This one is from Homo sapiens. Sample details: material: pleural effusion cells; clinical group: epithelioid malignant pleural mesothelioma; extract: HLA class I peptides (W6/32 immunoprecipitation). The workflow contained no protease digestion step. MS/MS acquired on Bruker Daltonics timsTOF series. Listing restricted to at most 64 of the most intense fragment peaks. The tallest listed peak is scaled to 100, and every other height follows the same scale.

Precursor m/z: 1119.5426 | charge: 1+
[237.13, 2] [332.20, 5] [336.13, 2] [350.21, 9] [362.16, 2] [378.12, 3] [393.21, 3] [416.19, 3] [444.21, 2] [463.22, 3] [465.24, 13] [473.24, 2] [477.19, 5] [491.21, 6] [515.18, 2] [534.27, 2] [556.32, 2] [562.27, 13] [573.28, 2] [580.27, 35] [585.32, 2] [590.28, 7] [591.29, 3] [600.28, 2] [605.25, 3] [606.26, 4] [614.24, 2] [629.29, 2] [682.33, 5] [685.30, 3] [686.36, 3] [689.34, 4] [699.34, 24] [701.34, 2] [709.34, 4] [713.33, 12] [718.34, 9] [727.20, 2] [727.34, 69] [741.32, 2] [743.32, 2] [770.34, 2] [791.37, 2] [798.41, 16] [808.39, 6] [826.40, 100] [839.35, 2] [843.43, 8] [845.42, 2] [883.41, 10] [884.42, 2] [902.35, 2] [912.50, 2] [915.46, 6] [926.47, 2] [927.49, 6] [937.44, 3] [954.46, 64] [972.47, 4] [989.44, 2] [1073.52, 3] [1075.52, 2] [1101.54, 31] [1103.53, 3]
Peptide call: HVIDDFVQF (prob. 99%)
Calculated monoisotopic mass: 1118.5397 Da
Share of listed intensity explained: 75%
Bond coverage: 7 of 8
Protein's organism: Homo sapiens
Order not shown by the fragments: H1-V2
Peaks accounted for: {"237.13": "b2", "350.21": "b3", "362.16": "int(DFV)", "378.12": "int(DDF)", "393.21": "y3", "465.24": "b4", "477.19": "int(DDFV)", "491.21": "int(IDDF)", "562.27": "b5-H2O", "580.27": "b5", "699.34": "a6", "709.34": "b6-H2O", "727.34": "b6", "770.34": "y6", "798.41": "a7", "808.39": "b7-H2O", "826.40": "b7", "883.41": "y7", "884.42": "y7 M+1", "926.47": "a8", "937.44": "b8-NH3", "954.46": "b8", "1101.54": "parent-H2O"}